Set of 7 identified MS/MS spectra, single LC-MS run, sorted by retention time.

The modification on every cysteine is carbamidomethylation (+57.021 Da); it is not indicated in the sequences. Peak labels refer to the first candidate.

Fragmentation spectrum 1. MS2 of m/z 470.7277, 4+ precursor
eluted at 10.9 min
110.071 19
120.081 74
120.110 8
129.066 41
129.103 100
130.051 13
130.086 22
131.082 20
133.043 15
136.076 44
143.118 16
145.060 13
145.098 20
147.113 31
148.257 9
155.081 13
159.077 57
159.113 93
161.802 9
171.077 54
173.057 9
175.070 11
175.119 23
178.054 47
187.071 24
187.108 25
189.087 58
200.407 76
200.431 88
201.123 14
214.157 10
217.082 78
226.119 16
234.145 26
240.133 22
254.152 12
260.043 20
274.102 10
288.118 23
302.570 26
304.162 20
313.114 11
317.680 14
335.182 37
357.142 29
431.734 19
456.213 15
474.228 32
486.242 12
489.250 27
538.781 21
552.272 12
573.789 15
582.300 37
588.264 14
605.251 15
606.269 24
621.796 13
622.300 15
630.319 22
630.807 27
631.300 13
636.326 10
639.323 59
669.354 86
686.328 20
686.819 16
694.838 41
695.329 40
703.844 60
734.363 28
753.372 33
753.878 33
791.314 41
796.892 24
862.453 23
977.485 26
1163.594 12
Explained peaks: y1 = 147.113; y2 = 234.145; y5 = 606.269; y6 = 734.363; y7 = 862.453; y7++ = 431.734; y8 = 977.485; y8++ = 489.250; y9++ = 538.781; y10 = 1163.594; y10++ = 582.300; y11++ = 639.323; y12++ = 703.844; y13++ = 753.372; y14++ = 796.892; b2 = 217.082; b3 = 288.118; b5 = 474.228; y1-H2O = 129.103; y1-NH3 = 130.086; y5-H2O = 588.264; y10-NH3++ = 573.789; y11-H2O++ = 630.319; y11-NH3++ = 630.807; y12-H2O++ = 694.838; y12-NH3++ = 695.329; b4-H2O = 357.142; b5-H2O = 456.213; a2 = 189.087; internal DAS = 274.102; y13++ iso1 = 753.878
Putative IDs:
1) TDASVENSVDKKEENSK (99%)
Theoretical neutral mass: 1878.8807 Da
Precursor neutral mass: 1878.882 Da

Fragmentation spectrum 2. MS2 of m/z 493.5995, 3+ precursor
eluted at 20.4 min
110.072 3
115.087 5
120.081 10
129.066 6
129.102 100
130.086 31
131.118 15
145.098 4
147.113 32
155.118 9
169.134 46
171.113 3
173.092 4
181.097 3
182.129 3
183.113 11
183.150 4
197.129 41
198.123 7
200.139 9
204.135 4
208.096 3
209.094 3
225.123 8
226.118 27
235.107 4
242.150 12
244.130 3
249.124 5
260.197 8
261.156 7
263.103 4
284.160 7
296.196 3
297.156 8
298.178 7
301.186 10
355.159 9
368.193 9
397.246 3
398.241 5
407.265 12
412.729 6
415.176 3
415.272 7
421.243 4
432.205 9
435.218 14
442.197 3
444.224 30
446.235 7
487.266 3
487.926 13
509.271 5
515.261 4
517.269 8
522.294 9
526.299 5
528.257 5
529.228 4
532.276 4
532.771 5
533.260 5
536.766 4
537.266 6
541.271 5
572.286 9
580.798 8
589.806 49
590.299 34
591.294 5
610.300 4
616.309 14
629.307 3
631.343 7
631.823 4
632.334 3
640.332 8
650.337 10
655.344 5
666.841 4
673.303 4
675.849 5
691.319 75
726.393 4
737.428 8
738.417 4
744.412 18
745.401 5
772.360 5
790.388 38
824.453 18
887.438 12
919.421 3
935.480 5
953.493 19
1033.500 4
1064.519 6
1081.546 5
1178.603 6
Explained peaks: y1 = 147.113; y2 = 260.197; y3 = 407.265; y3++ = 204.135; y4 = 522.294; y6 = 737.428; y7 = 824.453; y7++ = 412.729; y8 = 953.493; y9 = 1081.546; y10 = 1178.603; y10++ = 589.806; y11++ = 640.332; y12++ = 675.849; b2 = 200.139; b3 = 301.186; b4 = 398.241; b5 = 526.299; b6 = 655.344; b10++ = 536.766; b11++ = 610.300; b12++ = 666.841; y1-H2O = 129.102; y1-NH3 = 130.086; y8-H2O = 935.480; y9-NH3 = 1064.519; y9-H2O++ = 532.276; y9-NH3++ = 532.771; y10-H2O++ = 580.798; y11-NH3++ = 631.823; b2-H2O = 182.129; b2-NH3 = 183.113; b3-NH3 = 284.160; b5-NH3 = 509.271; b10-NH3++ = 528.257; prec-NH3+++ = 487.926; internal PQE = 355.159; internal PQES = 442.197; internal PQESS = 529.228; F immonium = 120.081; b10++ iso1 = 537.266
Putative IDs:
1) KATPQESSKDFLK (99%)
Theoretical neutral mass: 1477.7777 Da
Precursor neutral mass: 1477.777 Da
Likely co-fragmented peptide: VPVTGTPCR (2+, m/z 493.76): b2 = 197.129; b3 = 296.196; b4 = 397.246; y3 = 432.205; y6 = 691.319; y7 = 790.388; y8 = 887.438

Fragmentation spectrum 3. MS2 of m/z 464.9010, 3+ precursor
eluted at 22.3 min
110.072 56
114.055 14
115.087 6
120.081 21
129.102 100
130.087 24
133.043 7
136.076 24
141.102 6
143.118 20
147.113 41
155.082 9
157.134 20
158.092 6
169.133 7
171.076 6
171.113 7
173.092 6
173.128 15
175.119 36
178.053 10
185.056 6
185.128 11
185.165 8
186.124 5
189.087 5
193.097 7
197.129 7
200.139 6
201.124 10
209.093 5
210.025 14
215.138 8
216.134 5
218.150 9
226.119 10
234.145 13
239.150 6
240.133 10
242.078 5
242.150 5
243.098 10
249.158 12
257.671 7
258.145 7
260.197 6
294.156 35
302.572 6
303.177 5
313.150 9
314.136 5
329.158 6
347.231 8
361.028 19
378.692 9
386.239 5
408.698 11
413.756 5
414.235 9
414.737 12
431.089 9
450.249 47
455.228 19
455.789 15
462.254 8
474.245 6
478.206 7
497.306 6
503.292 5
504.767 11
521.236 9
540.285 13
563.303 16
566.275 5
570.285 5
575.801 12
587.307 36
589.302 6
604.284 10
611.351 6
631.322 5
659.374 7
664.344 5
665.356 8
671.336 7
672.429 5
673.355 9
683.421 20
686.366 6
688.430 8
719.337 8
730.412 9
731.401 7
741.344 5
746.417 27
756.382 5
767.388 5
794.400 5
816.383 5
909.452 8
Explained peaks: y1 = 147.113; y7 = 909.452; y7++ = 455.228; y8++ = 504.767; y9++ = 540.285; y10++ = 575.801; b1 = 114.055; b2 = 243.098; b3 = 314.136; y1-H2O = 129.102; y1-NH3 = 130.087; y2-NH3 = 258.145; y11-H2O++ = 631.322; H immonium = 110.072
Putative IDs:
1) [Acetyl]-AEAAVEDRPHQK (99%)
Theoretical neutral mass: 1391.6793 Da
Precursor neutral mass: 1391.681 Da

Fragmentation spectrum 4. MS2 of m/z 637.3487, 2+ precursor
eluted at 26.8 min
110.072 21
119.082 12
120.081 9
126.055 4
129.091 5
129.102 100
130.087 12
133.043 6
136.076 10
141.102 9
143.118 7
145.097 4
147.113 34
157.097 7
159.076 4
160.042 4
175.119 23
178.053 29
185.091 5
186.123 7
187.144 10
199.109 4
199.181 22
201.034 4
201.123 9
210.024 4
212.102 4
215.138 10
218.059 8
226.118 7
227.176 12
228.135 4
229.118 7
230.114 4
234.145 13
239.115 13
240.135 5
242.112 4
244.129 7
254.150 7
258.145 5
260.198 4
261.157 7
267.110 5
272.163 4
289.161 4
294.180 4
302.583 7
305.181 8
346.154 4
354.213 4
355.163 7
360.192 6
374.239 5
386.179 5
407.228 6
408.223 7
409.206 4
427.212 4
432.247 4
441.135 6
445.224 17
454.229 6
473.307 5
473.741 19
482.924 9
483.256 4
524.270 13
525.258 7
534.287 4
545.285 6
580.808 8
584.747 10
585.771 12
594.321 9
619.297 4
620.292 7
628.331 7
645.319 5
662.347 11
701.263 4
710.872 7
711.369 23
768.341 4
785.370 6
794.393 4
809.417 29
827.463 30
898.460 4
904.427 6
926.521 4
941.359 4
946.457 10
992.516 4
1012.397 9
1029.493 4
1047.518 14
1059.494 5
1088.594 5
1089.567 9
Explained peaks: y1 = 147.113; y2 = 234.145; y3 = 305.181; y5 = 534.287; y6 = 662.347; y7 = 809.417; y8++ = 473.741; y9 = 1047.518; y9++ = 524.270; y10++ = 580.808; b2 = 227.176; y1-H2O = 129.102; y1-NH3 = 130.087; y6-NH3 = 645.319; a2 = 199.181; internal THF = 386.179; H immonium = 110.072; F immonium = 120.081
Putative IDs:
1) ILTHFQTQASK (99%)
Theoretical neutral mass: 1272.6826 Da
Precursor neutral mass: 1272.683 Da

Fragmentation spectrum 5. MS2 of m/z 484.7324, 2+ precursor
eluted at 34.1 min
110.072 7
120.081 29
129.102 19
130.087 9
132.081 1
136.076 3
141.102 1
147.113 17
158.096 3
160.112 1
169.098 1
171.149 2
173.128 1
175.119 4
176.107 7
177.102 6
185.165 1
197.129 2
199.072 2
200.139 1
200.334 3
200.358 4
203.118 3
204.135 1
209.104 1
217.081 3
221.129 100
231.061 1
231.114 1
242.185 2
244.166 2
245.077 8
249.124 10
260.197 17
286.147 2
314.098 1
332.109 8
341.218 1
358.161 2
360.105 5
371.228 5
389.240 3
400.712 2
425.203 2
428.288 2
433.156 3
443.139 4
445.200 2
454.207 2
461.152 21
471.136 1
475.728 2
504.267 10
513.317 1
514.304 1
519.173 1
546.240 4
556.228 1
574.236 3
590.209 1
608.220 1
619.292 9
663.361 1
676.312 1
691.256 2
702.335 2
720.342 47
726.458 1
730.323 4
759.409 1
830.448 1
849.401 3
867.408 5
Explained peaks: y1 = 147.113; y2 = 260.197; y3 = 389.240; y4 = 504.267; y5 = 619.292; y6 = 720.342; y7 = 867.408; b2 = 249.124; y1-H2O = 129.102; y1-NH3 = 130.087; y2-H2O = 242.185; y3-H2O = 371.228; y6-H2O = 702.335; y7-H2O = 849.401; y7-H2O++ = 425.203; b2-H2O = 231.114; b6-H2O = 691.256; a2 = 221.129; prec-H2O++ = 475.728; internal TD-H2O = 199.072; internal TD = 217.081; internal DD = 231.061; internal DE = 245.077; internal TDD-H2O = 314.098; internal TDD = 332.109; internal DEI = 358.161; internal DDE = 360.105; internal TDDE = 461.152; F immonium = 120.081
Putative IDs:
1) TFTDDEIK (99%)
Theoretical neutral mass: 967.4498 Da
Precursor neutral mass: 967.450 Da

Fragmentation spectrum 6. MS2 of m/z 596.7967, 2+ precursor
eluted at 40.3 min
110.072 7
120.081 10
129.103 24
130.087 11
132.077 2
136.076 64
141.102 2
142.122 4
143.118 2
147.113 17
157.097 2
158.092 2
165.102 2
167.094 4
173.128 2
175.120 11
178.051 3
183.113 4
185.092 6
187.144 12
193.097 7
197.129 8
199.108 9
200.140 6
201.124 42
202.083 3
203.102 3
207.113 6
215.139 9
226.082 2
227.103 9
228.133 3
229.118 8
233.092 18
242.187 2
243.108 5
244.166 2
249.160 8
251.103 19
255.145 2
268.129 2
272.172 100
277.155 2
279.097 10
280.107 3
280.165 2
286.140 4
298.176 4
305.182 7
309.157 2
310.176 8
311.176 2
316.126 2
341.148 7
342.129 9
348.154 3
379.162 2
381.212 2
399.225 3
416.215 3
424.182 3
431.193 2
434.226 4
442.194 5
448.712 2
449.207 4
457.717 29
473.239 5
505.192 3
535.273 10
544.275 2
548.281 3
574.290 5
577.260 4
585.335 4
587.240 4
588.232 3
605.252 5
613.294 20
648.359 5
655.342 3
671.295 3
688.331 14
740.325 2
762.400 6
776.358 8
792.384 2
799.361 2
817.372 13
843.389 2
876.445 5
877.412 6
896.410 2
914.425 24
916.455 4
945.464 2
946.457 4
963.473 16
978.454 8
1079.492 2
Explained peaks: y1 = 175.120; y2 = 272.172; y5 = 613.294; y6 = 776.358; y7 = 877.412; y8 = 978.454; y9 = 1079.492; b2 = 215.139; y1-NH3 = 158.092; y2-NH3 = 255.145; b2-H2O = 197.129; b3-H2O = 298.176; b4-H2O = 399.225; a2 = 187.144; internal PED = 342.129; Y immonium = 136.076
Putative IDs:
1) ITTTYPEDPR (99%)
Theoretical neutral mass: 1191.5772 Da
Precursor neutral mass: 1191.579 Da
Likely co-fragmented peptide: YDPENTYYK (2+, m/z 596.76): y1 = 147.113; b2 = 279.097; y2 = 310.176; y3 = 473.239; b4 = 505.192; y4 = 574.290; y5 = 688.331; y6 = 817.372; y7 = 914.425

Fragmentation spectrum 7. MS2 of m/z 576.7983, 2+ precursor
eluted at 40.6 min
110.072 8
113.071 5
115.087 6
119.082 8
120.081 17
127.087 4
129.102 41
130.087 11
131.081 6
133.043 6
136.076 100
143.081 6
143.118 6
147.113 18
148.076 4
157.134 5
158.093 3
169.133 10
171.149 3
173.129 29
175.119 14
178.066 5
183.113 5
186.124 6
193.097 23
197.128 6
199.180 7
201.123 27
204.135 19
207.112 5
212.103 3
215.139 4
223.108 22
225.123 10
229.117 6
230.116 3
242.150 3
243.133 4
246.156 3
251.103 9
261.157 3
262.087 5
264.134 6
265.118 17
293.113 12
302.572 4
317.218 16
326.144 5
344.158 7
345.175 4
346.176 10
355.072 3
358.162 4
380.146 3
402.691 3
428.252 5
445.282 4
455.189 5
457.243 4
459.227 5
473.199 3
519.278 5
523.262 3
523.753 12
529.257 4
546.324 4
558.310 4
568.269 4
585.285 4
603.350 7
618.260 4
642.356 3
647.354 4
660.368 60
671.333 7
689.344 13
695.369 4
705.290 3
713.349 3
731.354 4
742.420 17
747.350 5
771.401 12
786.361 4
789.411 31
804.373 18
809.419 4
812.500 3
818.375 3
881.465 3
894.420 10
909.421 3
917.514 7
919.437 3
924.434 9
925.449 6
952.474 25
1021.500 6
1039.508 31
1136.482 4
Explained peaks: y1 = 147.113; y2 = 204.135; y3 = 317.218; y4 = 445.282; y5 = 546.324; y6 = 603.350; y7 = 660.368; y8 = 789.411; y9 = 952.474; y10 = 1039.508; b2 = 201.123; y1-H2O = 129.102; y1-NH3 = 130.087; y2-H2O = 186.124; y4-NH3 = 428.252; y7-H2O = 642.356; y8-H2O = 771.401; y10-H2O = 1021.500; b2-H2O = 183.113; b3-H2O = 346.176; b8-H2O = 818.375; a2 = 173.129; internal TQ-H2O = 212.103; internal SY-CO = 223.108; internal TQ = 230.116; internal QI = 242.150; internal SY = 251.103; internal YE-CO = 265.118; internal YE = 293.113; internal GGTQ = 344.158; internal SYE = 380.146; Y immonium = 136.076
Putative IDs:
1) ISYEGGTQIGK (99%)
Theoretical neutral mass: 1151.5823 Da
Precursor neutral mass: 1151.582 Da

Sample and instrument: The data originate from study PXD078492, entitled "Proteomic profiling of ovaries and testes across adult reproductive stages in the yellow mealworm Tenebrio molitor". In terms of species, the sample is from Tenebrio molitor. Conditions of this sample: material: ovary; time: 1 days post-eclosion. Proteolysis was carried out with trypsin. The instrument in this experiment was Q Exactive HF; ions were fragmented by HCD.